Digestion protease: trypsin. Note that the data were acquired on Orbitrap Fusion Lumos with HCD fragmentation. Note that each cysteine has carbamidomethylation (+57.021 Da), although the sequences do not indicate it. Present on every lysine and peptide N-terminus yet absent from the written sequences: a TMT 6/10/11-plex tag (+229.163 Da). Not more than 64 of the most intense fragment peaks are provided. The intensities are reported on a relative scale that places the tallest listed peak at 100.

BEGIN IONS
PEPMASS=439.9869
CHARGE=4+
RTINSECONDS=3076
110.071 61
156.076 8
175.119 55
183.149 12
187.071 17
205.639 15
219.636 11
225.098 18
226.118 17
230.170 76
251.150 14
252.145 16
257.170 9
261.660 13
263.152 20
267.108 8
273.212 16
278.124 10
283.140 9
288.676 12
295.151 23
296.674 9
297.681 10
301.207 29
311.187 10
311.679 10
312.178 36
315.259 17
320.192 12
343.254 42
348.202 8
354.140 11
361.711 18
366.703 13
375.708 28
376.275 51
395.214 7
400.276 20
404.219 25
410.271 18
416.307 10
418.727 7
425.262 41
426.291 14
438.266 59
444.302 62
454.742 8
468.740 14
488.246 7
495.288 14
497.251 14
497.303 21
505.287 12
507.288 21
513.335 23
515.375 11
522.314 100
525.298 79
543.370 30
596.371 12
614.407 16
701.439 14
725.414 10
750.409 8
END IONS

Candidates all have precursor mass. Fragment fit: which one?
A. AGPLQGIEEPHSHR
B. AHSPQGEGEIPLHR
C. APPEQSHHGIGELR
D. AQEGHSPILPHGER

B, which is AHSPQGEGEIPLHR. Matched ions (b and y): 3 for A, 16 for B, 2 for C and 3 for D.

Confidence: 0.99
Ion assignments: {"immonium H": 110.07, "y1": 175.12, "internal GE": 187.07, "b2²⁺": 219.64, "internal HS": 225.10, "internal PQ": 226.12, "tag ion": 230.17, "internal LH": 251.15, "y4²⁺": 261.66, "b3²⁺": 263.15, "a1": 273.21, "internal PQG": 283.14, "y2-NH3": 295.15, "b1": 301.21, "b4²⁺": 311.68, "y2": 312.18, "internal PLH": 348.20, "b5-H2O²⁺": 366.70, "b5²⁺": 375.71, "b6-H2O²⁺": 395.21, "b6²⁺": 404.22, "a2": 410.27, "y3": 425.26, "b2": 438.27, "b7²⁺": 468.74, "b8-H2O²⁺": 488.25, "b8²⁺": 497.25, "a3": 497.30, "y4-NH3": 505.29, "b3-H2O": 507.29, "y4": 522.31, "b3": 525.30, "b5": 750.41}